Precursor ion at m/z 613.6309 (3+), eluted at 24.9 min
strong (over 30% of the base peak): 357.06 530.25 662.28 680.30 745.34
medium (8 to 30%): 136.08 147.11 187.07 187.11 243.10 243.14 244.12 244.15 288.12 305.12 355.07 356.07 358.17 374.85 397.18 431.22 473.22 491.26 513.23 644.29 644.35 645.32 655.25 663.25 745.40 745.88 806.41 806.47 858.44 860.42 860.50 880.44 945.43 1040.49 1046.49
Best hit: QTTADYLTSLTNPEER [0.90]
Formula: C77H123N21O31
Calculated monoisotopic mass: 1837.8694 Da
Mass error: +0.8 ppm
Cleavages seen: 6 of 15
Residues whose order the peaks leave open: Q1-Y6, T8-S9, P13-R16
Assignments:
| m/z | ion |
|---|---|
| 745.34 | y6 |
| 530.25 | y4 |
| 662.28 | b6-H2O |
| 680.30 | b6 |
| 858.44 | y7 |
| 644.29 | y5 |
| 136.08 | immonium Y |
| 513.23 | y4-NH3 |
| 663.25 | b6-NH3 |
| 1046.49 | y9 |

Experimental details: The proteins had been digested by trypsin. The spectra were recorded on TripleTOF 6600+.